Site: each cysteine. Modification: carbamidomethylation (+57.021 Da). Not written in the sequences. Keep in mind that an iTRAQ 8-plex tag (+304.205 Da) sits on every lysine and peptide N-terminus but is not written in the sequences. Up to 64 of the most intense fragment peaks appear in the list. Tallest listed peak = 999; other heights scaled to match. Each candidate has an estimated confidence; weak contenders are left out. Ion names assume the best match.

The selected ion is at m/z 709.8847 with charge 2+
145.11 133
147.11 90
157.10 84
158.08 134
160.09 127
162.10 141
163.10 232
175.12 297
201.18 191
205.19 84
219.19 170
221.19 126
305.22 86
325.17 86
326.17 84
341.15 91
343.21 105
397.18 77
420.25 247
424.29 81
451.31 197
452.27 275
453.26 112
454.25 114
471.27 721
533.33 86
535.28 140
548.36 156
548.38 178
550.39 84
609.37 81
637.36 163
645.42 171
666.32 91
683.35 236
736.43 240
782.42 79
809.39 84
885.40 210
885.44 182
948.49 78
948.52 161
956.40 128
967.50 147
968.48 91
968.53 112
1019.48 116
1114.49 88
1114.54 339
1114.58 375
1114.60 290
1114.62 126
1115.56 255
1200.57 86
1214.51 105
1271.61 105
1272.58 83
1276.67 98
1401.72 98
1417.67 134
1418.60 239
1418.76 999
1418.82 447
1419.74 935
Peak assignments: 175.12 [y1] | 343.21 [y3] | 471.27 [y4] | 683.35 [y6] | 782.42 [y7] | 967.50 [y9] | 452.27 [b1] | 637.36 [b3] | 736.43 [b4] | 948.52 [b6] | 453.26 [y4-H2O] | 454.25 [y4-NH3] | 666.32 [y6-NH3] | 424.29 [a1] | 609.37 [a3] | 341.15 [int PDQ]
Possible identities: {"FGQVPDQPAR": 0.99}
Error: -5.1 ppm
Share of listed intensity explained: 25%
Backbone bonds with an ion: 6 of 9
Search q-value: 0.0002
Species: Felis catus
Residues the ladder does not order: G2-Q3, P5-D6, P8-A9

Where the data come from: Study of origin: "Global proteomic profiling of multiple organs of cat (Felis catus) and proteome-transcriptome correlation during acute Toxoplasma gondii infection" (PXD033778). Origin (species): Felis catus. Experimental condition: time: 7 days post-infection. Digested with trypsin. Acquisition was done on TripleTOF 5600.